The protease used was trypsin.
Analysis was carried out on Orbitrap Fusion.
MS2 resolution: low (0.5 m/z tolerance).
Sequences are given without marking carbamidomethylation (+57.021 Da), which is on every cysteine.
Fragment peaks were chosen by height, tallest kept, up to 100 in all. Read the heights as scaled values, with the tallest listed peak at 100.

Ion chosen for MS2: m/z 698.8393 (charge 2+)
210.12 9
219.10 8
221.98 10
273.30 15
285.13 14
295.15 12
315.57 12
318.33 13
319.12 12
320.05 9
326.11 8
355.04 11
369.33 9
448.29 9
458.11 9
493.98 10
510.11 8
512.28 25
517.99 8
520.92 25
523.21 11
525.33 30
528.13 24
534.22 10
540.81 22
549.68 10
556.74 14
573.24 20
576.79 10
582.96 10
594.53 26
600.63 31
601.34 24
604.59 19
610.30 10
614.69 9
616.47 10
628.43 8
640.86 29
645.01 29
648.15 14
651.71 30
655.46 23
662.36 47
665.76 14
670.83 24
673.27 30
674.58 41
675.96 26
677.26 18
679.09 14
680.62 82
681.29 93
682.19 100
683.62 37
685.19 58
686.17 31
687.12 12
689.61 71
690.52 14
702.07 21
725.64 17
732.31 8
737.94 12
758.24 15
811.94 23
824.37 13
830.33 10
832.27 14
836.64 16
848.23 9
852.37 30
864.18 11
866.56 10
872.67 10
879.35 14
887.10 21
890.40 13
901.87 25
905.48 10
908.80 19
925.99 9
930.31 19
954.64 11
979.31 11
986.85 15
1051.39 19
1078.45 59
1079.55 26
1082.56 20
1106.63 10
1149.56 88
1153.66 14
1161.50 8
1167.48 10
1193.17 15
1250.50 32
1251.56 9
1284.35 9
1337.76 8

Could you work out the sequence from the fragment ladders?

Converting the precursor at m/z 698.8393 (2+) to neutral mass gives 1395.664 Da.

For the y series, read from the C-terminus and start from water plus a proton (19.018):
y 448.29: +429.27 = unidentified residues
y 824.37: +376.08 = unidentified residues
y 1082.56: +258.19 = perhaps E + E
y 1153.66: +71.10 = A
Step from the final y ion to the whole peptide (MH+): 243.01 = a mass that would fit D + K/Q, or E + N, or G + W, or R + S

Take a proton (1.007) as the start and read the b series from the N-terminus:
b 573.24: +572.23 = unidentified residues
b 848.23: +274.99 = a mass that would fit C(+57.02) + D, or F + K/Q, or K/Q + M(+15.99)
b 1078.45: +230.22 = a mass that would fit D + D, or E + T, or M + V
b 1149.56: +71.11 = A
b 1250.50: +100.94 = T
From the last b ion to the whole peptide (MH+, less water): 128.16 = K/Q

The complement of y 448.29 lies 101.16 from b 848.23: T
The complement of y 448.29 lies 129.06 from b 1078.45: E

These steps get as far as {243.01}A{258.19}{274.99}TEAT(K/Q), leaving the gaps open.

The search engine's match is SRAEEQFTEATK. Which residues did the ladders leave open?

243.01: SR, 243.133 by calculation
258.19: EE, 258.085 by calculation
274.99: QF, 275.127 by calculation
Peptide mass: 1395.663 Da (calculated).

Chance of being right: 99%
Labelled peaks:
  448.29 y4
  573.24 b5
  655.46 y11²⁺
  689.61 p-H2O²⁺
  824.37 y7
  830.33 b7-H2O
  848.23 b7
  1078.45 b9
  1079.55 b9 13C
  1082.56 y9
  1149.56 b10
  1153.66 y10
  1250.50 b11
  1251.56 b11 13C